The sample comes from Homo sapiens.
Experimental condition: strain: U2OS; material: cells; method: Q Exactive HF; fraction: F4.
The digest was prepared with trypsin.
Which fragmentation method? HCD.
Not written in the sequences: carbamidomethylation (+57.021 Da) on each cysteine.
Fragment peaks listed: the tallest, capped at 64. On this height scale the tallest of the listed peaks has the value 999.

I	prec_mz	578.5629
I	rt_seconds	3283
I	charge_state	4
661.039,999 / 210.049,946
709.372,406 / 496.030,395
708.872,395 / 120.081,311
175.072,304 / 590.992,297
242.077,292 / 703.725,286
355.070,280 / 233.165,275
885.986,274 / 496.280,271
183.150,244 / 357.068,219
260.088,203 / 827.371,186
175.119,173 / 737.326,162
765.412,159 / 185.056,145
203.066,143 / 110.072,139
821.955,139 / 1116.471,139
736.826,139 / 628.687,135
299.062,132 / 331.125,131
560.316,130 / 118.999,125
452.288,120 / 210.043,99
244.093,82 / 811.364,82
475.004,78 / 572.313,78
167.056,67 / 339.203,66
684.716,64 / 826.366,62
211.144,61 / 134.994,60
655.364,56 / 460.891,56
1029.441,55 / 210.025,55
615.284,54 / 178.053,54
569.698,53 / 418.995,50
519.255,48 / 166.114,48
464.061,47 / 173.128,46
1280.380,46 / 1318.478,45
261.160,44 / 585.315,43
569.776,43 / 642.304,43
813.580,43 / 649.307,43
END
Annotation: [(175.119, "y1"), (166.114, "y2 2+"), (708.872, "y11 2+"), (765.412, "y12 2+"), (821.955, "y13 2+"), (885.986, "y14 2+"), (590.992, "y14 3+"), (628.687, "y15 3+"), (661.039, "y16 3+"), (684.716, "y17 3+"), (703.725, "y18 3+"), (203.066, "b2"), (260.088, "b3"), (331.125, "b4"), (185.056, "b2-H2O"), (242.077, "b3-H2O"), (175.072, "a2"), (183.150, "internal-PI-CO"), (211.144, "internal-PI"), (339.203, "internal-PIQ"), (452.288, "internal-PIQL"), (120.081, "Imm-F"), (709.372, "y11 2+ isotope")]
Candidates, best first: {"DSGAPIQLIPFNREELAERR": "99%"}
PTMs: none | Mass error: +6.2 ppm | Matched intensity: 52% | Bonds covered: 10 of 19 | Species: Homo sapiens | Measured neutral mass: 2310.222 Da